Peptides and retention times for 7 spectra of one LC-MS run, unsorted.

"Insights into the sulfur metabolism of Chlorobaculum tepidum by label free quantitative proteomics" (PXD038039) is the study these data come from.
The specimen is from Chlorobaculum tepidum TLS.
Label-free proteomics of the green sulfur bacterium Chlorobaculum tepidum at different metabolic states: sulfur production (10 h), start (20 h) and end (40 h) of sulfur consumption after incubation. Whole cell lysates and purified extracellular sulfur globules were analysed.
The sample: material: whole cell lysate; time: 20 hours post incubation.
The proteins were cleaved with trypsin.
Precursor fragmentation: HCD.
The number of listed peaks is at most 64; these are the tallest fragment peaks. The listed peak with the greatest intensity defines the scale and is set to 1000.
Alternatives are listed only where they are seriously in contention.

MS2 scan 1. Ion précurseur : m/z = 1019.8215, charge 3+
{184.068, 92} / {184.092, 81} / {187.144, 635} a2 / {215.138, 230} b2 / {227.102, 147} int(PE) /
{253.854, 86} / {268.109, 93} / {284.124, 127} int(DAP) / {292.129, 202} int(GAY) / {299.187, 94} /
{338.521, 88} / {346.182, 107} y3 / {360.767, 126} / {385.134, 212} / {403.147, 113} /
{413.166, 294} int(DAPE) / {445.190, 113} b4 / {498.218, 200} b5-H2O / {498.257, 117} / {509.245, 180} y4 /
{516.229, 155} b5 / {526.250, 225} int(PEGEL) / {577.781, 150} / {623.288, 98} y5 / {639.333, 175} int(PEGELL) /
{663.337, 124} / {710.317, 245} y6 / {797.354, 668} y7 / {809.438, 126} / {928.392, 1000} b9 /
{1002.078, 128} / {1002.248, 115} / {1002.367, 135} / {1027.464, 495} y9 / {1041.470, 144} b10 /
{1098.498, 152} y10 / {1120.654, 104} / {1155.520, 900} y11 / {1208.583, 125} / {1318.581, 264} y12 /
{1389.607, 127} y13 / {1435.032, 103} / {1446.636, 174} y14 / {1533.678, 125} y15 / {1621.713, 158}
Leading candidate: TIDDAPEGELLAVLSSGAYGAVMSSNYNGR
Conf.: firm, 99%
RT (min): 181.5

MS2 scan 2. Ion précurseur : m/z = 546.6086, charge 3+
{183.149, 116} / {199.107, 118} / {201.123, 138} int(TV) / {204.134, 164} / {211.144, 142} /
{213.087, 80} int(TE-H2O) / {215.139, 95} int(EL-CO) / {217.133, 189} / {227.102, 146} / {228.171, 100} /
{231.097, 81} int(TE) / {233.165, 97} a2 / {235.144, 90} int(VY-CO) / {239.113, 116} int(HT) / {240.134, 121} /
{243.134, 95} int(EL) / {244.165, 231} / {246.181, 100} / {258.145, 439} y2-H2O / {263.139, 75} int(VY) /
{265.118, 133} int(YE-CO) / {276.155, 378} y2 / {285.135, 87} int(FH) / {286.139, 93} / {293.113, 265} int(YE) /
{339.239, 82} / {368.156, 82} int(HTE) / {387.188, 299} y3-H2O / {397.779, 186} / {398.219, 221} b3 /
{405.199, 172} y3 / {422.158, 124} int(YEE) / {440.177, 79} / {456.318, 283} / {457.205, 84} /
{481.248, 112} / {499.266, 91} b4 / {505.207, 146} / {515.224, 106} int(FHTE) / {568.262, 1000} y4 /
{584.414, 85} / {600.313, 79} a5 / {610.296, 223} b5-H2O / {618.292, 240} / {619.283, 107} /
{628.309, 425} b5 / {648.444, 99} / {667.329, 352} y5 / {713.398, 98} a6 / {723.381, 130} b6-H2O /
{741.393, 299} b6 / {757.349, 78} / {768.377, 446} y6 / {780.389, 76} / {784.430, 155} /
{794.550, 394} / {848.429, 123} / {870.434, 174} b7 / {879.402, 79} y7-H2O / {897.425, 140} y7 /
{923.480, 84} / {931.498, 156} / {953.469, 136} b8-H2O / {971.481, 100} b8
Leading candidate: LFHTELETVYEEK
Conf.: firm, 99%
RT (min): 110.7

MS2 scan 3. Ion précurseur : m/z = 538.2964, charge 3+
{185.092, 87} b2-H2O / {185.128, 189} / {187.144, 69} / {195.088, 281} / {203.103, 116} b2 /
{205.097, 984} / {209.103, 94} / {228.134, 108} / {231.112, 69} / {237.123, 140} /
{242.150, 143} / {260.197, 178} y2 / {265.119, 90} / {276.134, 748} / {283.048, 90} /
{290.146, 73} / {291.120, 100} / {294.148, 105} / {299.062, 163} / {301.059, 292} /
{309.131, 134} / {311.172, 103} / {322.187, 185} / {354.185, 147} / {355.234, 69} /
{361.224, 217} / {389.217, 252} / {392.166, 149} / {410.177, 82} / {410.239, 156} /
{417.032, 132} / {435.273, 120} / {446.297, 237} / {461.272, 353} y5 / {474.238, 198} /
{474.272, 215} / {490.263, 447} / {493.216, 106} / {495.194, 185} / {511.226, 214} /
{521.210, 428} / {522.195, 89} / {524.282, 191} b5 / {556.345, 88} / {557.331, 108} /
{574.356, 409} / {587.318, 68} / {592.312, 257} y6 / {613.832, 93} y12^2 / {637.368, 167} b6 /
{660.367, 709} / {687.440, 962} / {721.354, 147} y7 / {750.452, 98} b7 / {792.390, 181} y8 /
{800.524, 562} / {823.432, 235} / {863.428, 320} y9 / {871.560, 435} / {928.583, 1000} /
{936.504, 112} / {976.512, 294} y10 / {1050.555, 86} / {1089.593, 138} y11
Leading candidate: TTLAHIIAAEMGGSIK
Conf.: firm, 99%
Looks chimeric with: FGALIQSVLK, 2+, precursor 538.33. Ions: b2 at 205.097, b3 at 276.134, b4 at 389.217, y4 at 446.297, y5 at 574.356, y6 at 687.440, y7 at 800.524, y8 at 871.560, y9 at 928.583
RT (min): 153.8

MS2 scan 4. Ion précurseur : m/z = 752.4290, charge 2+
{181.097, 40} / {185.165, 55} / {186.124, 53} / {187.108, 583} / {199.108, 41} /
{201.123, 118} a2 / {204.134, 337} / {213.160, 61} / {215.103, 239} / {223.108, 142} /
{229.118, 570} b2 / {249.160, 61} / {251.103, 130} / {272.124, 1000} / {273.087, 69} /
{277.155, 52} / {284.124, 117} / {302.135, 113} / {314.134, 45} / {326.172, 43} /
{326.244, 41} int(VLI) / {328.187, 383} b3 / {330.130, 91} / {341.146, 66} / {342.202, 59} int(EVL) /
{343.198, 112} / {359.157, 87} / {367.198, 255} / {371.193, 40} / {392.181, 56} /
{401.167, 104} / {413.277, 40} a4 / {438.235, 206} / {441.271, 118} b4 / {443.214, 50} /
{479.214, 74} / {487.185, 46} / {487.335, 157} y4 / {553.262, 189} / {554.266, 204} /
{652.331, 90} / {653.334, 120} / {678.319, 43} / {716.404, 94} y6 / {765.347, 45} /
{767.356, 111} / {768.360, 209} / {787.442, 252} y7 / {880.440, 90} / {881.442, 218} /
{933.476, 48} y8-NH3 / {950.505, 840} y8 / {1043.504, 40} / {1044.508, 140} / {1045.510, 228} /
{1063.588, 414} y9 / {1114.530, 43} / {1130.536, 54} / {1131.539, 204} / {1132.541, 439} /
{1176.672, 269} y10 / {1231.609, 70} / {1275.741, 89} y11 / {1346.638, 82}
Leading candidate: VEVLIYANDALKR
Conf.: firm, 99%
Looks chimeric with: GVDVSYLDVDAYGK, 2+, precursor 750.86. Ions: y2 at 204.134, b3 at 272.124, y3 at 367.198, b4 at 371.193, y4 at 438.235, y5 at 553.262, y6 at 652.331, y7 at 767.356, y8 at 880.440, y9 at 1043.504, y10 at 1130.536
RT (min): 116.8

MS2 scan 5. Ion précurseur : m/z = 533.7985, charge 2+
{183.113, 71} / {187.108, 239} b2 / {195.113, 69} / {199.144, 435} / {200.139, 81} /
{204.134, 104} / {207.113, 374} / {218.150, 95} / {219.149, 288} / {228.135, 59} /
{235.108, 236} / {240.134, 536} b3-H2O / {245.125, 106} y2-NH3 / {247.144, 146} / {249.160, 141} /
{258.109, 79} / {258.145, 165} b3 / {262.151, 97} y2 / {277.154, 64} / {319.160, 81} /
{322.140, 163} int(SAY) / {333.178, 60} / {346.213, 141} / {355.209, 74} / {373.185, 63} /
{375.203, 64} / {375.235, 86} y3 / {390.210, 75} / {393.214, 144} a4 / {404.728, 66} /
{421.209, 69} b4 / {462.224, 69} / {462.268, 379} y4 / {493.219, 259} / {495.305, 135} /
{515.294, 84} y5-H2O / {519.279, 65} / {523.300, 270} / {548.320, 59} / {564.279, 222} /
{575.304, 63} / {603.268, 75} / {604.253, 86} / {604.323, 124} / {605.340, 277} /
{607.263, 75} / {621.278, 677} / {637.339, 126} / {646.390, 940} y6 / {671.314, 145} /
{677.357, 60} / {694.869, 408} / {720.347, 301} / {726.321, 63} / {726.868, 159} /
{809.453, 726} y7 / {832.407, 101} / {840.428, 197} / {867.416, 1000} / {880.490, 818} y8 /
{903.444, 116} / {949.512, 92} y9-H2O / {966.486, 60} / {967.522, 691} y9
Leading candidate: VSAYIASISR
Conf.: firm, 99%
RT (min): 86.0

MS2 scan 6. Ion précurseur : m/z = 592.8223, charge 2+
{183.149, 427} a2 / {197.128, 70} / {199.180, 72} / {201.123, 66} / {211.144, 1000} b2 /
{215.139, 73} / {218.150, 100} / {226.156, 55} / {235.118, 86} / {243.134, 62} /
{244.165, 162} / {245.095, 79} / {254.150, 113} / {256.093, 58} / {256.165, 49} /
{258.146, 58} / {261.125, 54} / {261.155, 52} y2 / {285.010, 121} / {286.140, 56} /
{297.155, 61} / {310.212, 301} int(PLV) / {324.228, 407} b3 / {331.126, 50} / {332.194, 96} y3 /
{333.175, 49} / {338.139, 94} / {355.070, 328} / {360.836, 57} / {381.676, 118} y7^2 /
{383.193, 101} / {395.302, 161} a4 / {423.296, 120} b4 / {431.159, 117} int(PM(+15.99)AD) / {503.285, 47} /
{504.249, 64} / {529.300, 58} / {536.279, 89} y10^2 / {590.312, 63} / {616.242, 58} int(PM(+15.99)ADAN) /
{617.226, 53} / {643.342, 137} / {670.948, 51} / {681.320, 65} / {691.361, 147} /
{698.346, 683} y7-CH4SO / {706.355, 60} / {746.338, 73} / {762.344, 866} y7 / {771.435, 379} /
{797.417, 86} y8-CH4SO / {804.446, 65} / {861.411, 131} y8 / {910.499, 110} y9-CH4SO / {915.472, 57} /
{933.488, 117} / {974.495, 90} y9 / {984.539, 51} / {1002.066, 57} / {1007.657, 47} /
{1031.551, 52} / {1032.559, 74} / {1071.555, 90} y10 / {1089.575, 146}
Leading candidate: LPLVPM(+15.99)ADANK
Conf.: firm, 99%
RT (min): 89.9

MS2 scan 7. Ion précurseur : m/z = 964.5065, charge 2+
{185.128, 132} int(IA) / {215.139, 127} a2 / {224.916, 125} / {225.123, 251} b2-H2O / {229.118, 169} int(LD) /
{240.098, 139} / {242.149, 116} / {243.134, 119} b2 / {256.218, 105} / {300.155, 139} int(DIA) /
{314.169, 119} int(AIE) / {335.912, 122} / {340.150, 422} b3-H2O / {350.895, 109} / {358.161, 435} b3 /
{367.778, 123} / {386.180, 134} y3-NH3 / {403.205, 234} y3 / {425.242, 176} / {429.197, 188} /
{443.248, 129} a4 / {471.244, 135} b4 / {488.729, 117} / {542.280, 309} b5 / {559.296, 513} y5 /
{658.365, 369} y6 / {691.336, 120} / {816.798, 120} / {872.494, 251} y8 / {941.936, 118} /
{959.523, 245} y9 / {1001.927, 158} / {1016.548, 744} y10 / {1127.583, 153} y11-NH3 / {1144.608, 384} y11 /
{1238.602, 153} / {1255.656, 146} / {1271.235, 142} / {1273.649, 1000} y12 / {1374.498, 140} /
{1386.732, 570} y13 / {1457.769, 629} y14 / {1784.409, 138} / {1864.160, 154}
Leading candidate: ELDIAIEQGSTIVGVNNR
Conf.: firm, 99%
RT (min): 127.2